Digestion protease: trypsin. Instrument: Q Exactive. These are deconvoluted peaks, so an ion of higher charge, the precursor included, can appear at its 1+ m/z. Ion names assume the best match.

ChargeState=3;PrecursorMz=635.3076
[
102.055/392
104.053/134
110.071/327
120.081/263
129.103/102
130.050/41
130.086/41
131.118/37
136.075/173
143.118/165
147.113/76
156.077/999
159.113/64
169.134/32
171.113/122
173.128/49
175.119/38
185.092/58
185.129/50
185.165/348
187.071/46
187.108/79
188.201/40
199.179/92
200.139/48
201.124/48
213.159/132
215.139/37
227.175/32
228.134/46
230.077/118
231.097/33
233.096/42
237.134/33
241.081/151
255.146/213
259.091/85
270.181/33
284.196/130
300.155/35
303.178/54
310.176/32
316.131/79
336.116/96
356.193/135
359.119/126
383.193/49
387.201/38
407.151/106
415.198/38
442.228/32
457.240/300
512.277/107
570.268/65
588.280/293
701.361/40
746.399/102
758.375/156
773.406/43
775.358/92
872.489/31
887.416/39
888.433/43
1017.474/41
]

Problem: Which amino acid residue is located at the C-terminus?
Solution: H (histidine).

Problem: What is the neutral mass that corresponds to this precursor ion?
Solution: The neutral mass is 1902.901 Da, from (m/z − 1.00728) × 3.

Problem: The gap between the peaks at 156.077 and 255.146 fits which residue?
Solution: Delta = 99.069; match: valine (V) (residue mass 99.068).

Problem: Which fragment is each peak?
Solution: 156.08: y1 | 255.15: y2 | 356.19: y3 | 457.24: y4 | 588.28: y5 | 701.36: y6 | 758.38: y7 | 887.42: y8 | 213.16: b2 | 442.23: b4 | 775.36: b7 | 888.43: b8 | 1017.47: b9 | 237.13: y2-H2O | 570.27: y5-H2O | 310.18: b3-NH3 | 185.17: a2 | 143.12: int. GI-CO | 171.11: int. GI | 173.13: int. TV-CO | 187.07: int. EG | 200.14: int. IN-CO | 201.12: int. TV | 228.13: int. IN | 230.08: int. ND | 231.10: int. EE-CO | 233.10: int. MT | 241.08: int. EE-H2O | 259.09: int. EE | 300.16: int. GIE | 359.12: int. NDE | 102.06: imm(E) | 104.05: imm(M) | 110.07: imm(H) | 120.08: imm(F)

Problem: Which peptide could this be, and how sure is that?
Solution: VINDEFGIEEGLMTTVH
Certainty: very strong, 99%

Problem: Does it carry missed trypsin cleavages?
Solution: Missed cleavages: none.